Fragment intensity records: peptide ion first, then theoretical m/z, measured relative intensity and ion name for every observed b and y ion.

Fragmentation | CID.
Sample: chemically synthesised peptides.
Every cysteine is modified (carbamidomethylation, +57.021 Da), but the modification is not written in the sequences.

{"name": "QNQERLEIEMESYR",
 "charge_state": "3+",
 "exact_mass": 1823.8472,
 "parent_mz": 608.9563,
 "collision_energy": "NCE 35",
 "mz": [175.119,213.111,243.109,277.632,328.659,338.182,343.152,371.167,385.201,407.674,425.214,449.723,464.216,500.210,506.265,554.257,570.786,585.279,636.306,656.311,663.330,685.297,700.827,727.851,744.343,791.880,814.340,848.902,898.438,927.424,1011.522,1056.467,1140.564,1169.551,1271.605],
 "I": [3.2,0.5,18.8,4.2,2.2,15.6,22.2,8.7,5.0,5.7,51.5,37.1,40.9,6.1,27.1,96.2,49.8,14.9,22.8,4.5,27.2,100.0,13.1,26.3,8.5,42.6,93.9,26.5,18.1,54.3,3.4,8.2,2.2,1.9,0.6],
 "ann": ["y1","y3(2+)","b2","y4(2+)","b5(2+)","y2","y5(2+)","b3","b6(2+)","y6(2+)","y3","b7(2+)","y7(2+)","b4","b8(2+)","y4","b9(2+)","y9(2+)","b10(2+)","b5","y10(2+)","y5","b11(2+)","y11(2+)","b12(2+)","y12(2+)","y6","y13(2+)","b7","y7","b8","y8","b9","y9","b10"]}

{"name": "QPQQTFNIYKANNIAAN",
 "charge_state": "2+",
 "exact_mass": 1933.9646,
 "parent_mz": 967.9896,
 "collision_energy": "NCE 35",
 "mz": [275.135,354.177,388.219,408.222,482.236,502.262,546.296,583.283,603.317,616.305,660.341,676.852,687.342,717.362,727.375,730.352,774.384,791.405,815.437,830.926,844.395,855.434,866.444,901.963,903.960,957.479,978.500,1091.584,1120.542,1205.627,1248.637,1319.674,1352.696,1433.717,1453.743,1547.760,1581.802,1660.844,1709.861,1731.881],
 "I": [4.1,7.6,9.6,1.7,5.3,11.6,2.2,7.0,1.7,25.2,2.6,3.5,46.9,5.6,1.5,16.5,10.7,24.7,100.0,20.6,15.9,12.8,40.7,94.8,7.0,6.1,91.3,30.1,47.2,49.2,11.4,14.6,30.0,11.2,18.7,5.3,5.7,2.9,10.7,0.9],
 "ann": ["y3","b3","y4","y8(2+)","b4","y5","y10(2+)","b5","y11(2+)","y6","b11(2+)","y12(2+)","y7","b12(2+)","y13(2+)","b6","b13(2+)","y14(2+)","y8","b14(2+)","b7","y15(2+)","b15(2+)","b16(2+)","y16(2+)","b8","y9","y10","b9","y11","b10","b11","y12","b12","y13","b13","y14","b14","y15","b15"]}

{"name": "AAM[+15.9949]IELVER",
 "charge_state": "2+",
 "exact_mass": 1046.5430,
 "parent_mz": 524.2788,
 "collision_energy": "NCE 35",
 "mz": [175.119,290.117,304.162,403.201,403.230,453.242,488.760,516.314,532.244,645.328,645.357,744.396,758.441,873.439,905.476,976.513],
 "I": [5.4,26.7,24.4,38.6,38.6,100.0,12.6,35.5,6.5,77.0,77.0,19.8,68.8,9.2,10.2,0.3],
 "ann": ["y1","b3","y2","b4","y3","y7(2+)","y8(2+)","y4","b5","b6","y5","b7","y6","b8","y7","y8"]}

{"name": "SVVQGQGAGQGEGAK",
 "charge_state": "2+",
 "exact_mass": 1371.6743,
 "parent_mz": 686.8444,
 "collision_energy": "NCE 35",
 "mz": [218.150,275.171,286.176,404.214,414.235,451.720,461.235,471.256,480.231,544.260,589.294,593.794,599.315,646.315,656.336,717.353,727.373,774.374,784.395,902.433,912.453,959.454,969.475,1087.513,1098.517,1155.539,1186.581,1226.576],
 "I": [0.4,10.1,7.7,4.9,9.3,0.8,28.8,5.7,0.9,48.5,7.1,100.0,19.2,43.9,5.0,10.1,16.3,60.2,2.4,14.2,15.7,66.7,3.1,15.6,13.1,1.7,4.3,7.1],
 "ann": ["y2","y3","b3","y4","b4","y10(2+)","y5","b5","y11(2+)","y12(2+)","y6","y13(2+)","b6","y7","b7","y8","b8","y9","b9","y10","b10","y11","b11","y12","b12","b13","y13","b14"]}

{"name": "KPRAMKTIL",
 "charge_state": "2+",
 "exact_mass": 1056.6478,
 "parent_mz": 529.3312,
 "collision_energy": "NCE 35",
 "mz": [226.155,227.150,245.186,292.671,303.188,346.234,356.718,382.256,407.242,416.757,453.293,463.784,465.284,474.329,584.334,605.369,676.406,712.429,813.476,832.507,926.560,929.560],
 "I": [0.7,0.3,2.7,0.1,0.1,1.3,6.1,1.3,6.4,1.4,0.9,100.0,7.5,1.5,3.8,0.4,0.9,18.0,3.4,1.1,0.6,3.0],
 "ann": ["b2","b4(2+)","y2","b5(2+)","y5(2+)","y3","b6(2+)","b3","b7(2+)","y7(2+)","b4","b8(2+)","y8(2+)","y4","b5","y5","y6","b6","b7","y7","b8","y8"]}

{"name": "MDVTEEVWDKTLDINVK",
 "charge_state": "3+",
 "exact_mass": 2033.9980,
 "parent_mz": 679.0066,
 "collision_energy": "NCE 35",
 "mz": [237.158,246.181,247.075,346.143,360.224,447.191,465.785,473.308,523.298,576.233,588.335,616.338,617.276,667.800,701.419,705.276,724.342,730.393,781.856,794.914,802.467,804.344,838.398,845.438,894.973,895.419,930.562,952.486,990.424,1045.589,1105.451,1231.668,1233.546,1330.737,1334.593,1675.788],
 "I": [0.2,1.3,11.5,8.7,2.3,4.2,4.8,8.9,6.2,9.2,19.1,13.9,12.4,26.1,14.6,4.4,4.3,10.4,3.6,41.1,6.7,9.6,3.4,86.3,100.0,100.0,5.4,80.2,3.4,1.2,2.1,0.2,1.1,0.2,1.9,0.1],
 "ann": ["y4(2+)","y2","b2","b3","y3","b4","y8(2+)","y4","y9(2+)","b5","y5","y10(2+)","b10(2+)","b11(2+)","y6","b6","b12(2+)","y12(2+)","b13(2+)","y13(2+)","y7","b7","b14(2+)","y14(2+)","y15(2+)","b15(2+)","y8","y16(2+)","b8","y9","b9","y10","b10","y11","b11","b14"]}

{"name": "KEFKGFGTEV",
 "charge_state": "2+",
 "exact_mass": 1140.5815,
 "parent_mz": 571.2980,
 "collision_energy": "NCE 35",
 "mz": [247.129,258.145,348.177,369.195,369.203,397.713,405.198,405.213,442.729,448.237,507.251,512.759,533.308,552.266,590.330,609.288,737.383,737.398,794.420,884.451,895.467,1013.494,1024.510],
 "I": [3.9,6.9,1.6,2.7,2.7,1.6,21.5,21.5,1.2,2.7,0.8,67.6,30.3,4.3,5.1,18.5,41.4,41.4,9.8,76.5,22.9,100.0,7.3],
 "ann": ["y2","b2","y3","y7(2+)","b6(2+)","b7(2+)","y4","b3","y8(2+)","b8(2+)","y9(2+)","b9(2+)","b4","y5","b5","y6","y7","b6","b7","y8","b8","y9","b9"]}

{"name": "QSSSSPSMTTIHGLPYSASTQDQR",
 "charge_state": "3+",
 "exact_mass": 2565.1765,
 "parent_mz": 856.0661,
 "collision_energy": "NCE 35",
 "mz": [303.130,303.178,324.159,390.162,403.194,418.204,446.710,477.194,528.241,546.263,574.247,576.768,622.782,633.310,647.311,651.293,661.279,661.820,707.835,730.350,734.343,756.362,786.892,792.319,805.380,837.416,881.409,887.940,892.412,893.367,916.928,953.460,960.444,994.415,996.976,1010.968,1045.502,1055.475,1074.997,1089.018,1107.499,1132.510,1132.534,1152.528,1176.050,1196.540,1219.566,1244.558,1265.612,1301.579,1322.634,1414.663,1459.692,1572.776,1673.824],
 "I": [11.3,11.3,1.2,0.3,0.7,1.6,0.7,1.8,1.0,2.8,1.2,33.9,1.6,2.7,5.7,1.4,1.0,2.3,2.6,9.6,14.4,1.8,2.7,6.9,7.3,3.7,2.0,12.8,11.1,5.1,0.8,4.2,2.3,0.7,7.2,1.5,100.0,3.8,1.0,26.2,0.6,21.1,21.1,71.0,34.3,2.9,5.6,0.7,2.2,0.1,7.6,1.5,1.7,0.4,0.2],
 "ann": ["b3","y2","y5(2+)","b4","y7(2+)","y3","y8(2+)","b5","y9(2+)","y4","b6","y10(2+)","b12(2+)","y11(2+)","y5","b13(2+)","b7","y12(2+)","b14(2+)","y13(2+)","y6","b15(2+)","y14(2+)","b8","y7","y15(2+)","b17(2+)","y16(2+)","y8","b9","b18(2+)","y17(2+)","b19(2+)","b10","y18(2+)","b20(2+)","y19(2+)","y9","b21(2+)","y20(2+)","b11","b22(2+)","y21(2+)","y10","y22(2+)","b23(2+)","y23(2+)","b12","y11","b13","y12","b14","y13","y14","y15"]}

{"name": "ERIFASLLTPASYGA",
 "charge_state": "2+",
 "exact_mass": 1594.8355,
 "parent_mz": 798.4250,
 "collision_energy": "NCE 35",
 "mz": [286.151,310.140,397.172,399.235,409.232,468.209,516.298,546.303,565.262,600.343,617.341,666.309,704.373,725.390,733.904,753.901,817.457,892.477,930.541,979.509,1031.588,1050.547,1128.641,1197.615,1199.678,1286.710,1310.699,1449.774],
 "I": [0.8,2.3,2.9,2.1,1.1,7.2,2.2,9.3,14.0,5.0,6.4,13.0,19.0,12.6,11.1,100.0,2.3,2.9,7.8,4.4,14.8,8.2,11.0,3.0,1.2,0.6,1.0,0.9],
 "ann": ["b2","y3","y4","b3","b7(2+)","y5","b9(2+)","b4","y6","b11(2+)","b5","y7","b6","b13(2+)","y14(2+)","b14(2+)","b7","y9","b8","y10","b9","y11","b10","y12","b11","b12","y13","b13"]}

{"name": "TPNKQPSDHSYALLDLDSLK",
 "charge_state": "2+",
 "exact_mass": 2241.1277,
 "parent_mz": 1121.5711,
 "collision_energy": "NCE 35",
 "mz": [313.151,347.229,441.246,462.256,569.304,575.340,619.337,628.289,666.357,690.367,720.349,745.380,753.389,776.891,803.451,834.405,868.416,901.452,916.535,948.460,965.499,987.572,1005.475,1022.521,1048.518,1071.047,1092.507,1150.635,1237.667,1255.570,1326.607,1374.726,1439.691,1489.753,1552.775,1576.785,1667.802,1673.838,1780.886,1801.897,1895.913,1929.992,1982.945],
 "I": [0.1,12.8,17.4,4.5,33.6,38.7,4.1,1.2,2.9,28.4,5.7,1.6,3.2,4.4,21.7,6.6,45.7,5.2,15.4,18.4,27.1,20.2,21.8,90.2,46.7,7.0,10.8,9.9,18.0,30.7,7.4,74.3,36.3,5.2,16.0,3.1,30.4,100.0,3.2,4.3,13.8,2.6,0.5],
 "ann": ["b3","y3","b4","y4","b5","y5","y11(2+)","b11(2+)","b6","y6","b13(2+)","y13(2+)","b7","b14(2+)","y7","b15(2+)","b8","y16(2+)","y8","b17(2+)","y17(2+)","y9","b9","y18(2+)","b19(2+)","y19(2+)","b10","y10","y11","b11","b12","y12","b13","y13","b14","y14","b15","y15","b16","y16","b17","y17","b18"]}

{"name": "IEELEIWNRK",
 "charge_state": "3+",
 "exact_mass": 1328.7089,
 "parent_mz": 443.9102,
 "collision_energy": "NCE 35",
 "mz": [147.113,152.111,209.132,243.134,302.172,303.214,358.714,372.177,417.257,423.235,479.777,485.261,544.298,603.336,608.820,614.303,716.420,727.387,845.463,913.467,958.547,1027.510],
 "I": [0.1,0.2,0.1,16.8,1.4,0.3,10.2,2.0,1.3,2.6,7.8,0.8,100.0,2.8,70.5,2.6,1.3,0.3,0.5,0.1,0.1,0.1],
 "ann": ["y1","y2(2+)","y3(2+)","b2","y4(2+)","y2","y5(2+)","b3","y3","y6(2+)","y7(2+)","b4","y8(2+)","y4","y9(2+)","b5","y5","b6","y6","b7","y7","b8"]}